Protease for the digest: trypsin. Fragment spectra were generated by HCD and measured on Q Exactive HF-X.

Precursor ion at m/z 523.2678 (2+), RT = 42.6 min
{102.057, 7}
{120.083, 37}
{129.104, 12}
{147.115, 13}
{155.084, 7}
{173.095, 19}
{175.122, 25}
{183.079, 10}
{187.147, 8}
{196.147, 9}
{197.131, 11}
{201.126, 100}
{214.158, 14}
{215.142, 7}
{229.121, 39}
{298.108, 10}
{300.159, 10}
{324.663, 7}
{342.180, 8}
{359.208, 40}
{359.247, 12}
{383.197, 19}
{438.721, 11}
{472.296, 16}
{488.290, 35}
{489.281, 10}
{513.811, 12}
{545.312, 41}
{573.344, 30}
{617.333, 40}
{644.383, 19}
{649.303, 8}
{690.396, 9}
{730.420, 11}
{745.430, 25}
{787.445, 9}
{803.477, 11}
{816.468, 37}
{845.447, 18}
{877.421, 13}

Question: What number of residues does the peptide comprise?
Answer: It has 9 residues.

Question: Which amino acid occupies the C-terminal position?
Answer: Arginine [R].

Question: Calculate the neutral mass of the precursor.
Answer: Take the m/z, subtract 1.00728, multiply what remains by 2, and you get 1044.521 Da.

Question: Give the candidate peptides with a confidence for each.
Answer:
#1 EADLEEALR, probability 99%

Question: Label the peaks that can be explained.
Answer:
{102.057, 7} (a1+)
{120.083, 37} (unassigned)
{129.104, 12} (unassigned)
{147.115, 13} (unassigned)
{155.084, 7} (unassigned)
{173.095, 19} (a2+)
{175.122, 25} (y1+)
{183.079, 10} (b2-H2O+)
{187.147, 8} (unassigned)
{196.147, 9} (unassigned)
{197.131, 11} (unassigned)
{201.126, 100} (unassigned)
{214.158, 14} (unassigned)
{215.142, 7} (unassigned)
{229.121, 39} (unassigned)
{298.108, 10} (b3-H2O+)
{300.159, 10} (unassigned)
{324.663, 7} (unassigned)
{342.180, 8} (unassigned)
{359.208, 40} (unassigned)
{359.247, 12} (y3+)
{383.197, 19} (unassigned)
{438.721, 11} (unassigned)
{472.296, 16} (unassigned)
{488.290, 35} (y4+)
{489.281, 10} (unassigned)
{513.811, 12} (unassigned)
{545.312, 41} (unassigned)
{573.344, 30} (unassigned)
{617.333, 40} (y5+)
{644.383, 19} (unassigned)
{649.303, 8} (unassigned)
{690.396, 9} (unassigned)
{730.420, 11} (y6+)
{745.430, 25} (unassigned)
{787.445, 9} (unassigned)
{803.477, 11} (unassigned)
{816.468, 37} (unassigned)
{845.447, 18} (y7+)
{877.421, 13} (unassigned)
Probably mixed in: DIATVGEIAR [z=2] - 229.121 b2+ | 300.159 b3+ | 545.312 y5+ | 644.383 y6+ | 745.430 y7+ | 816.468 y8+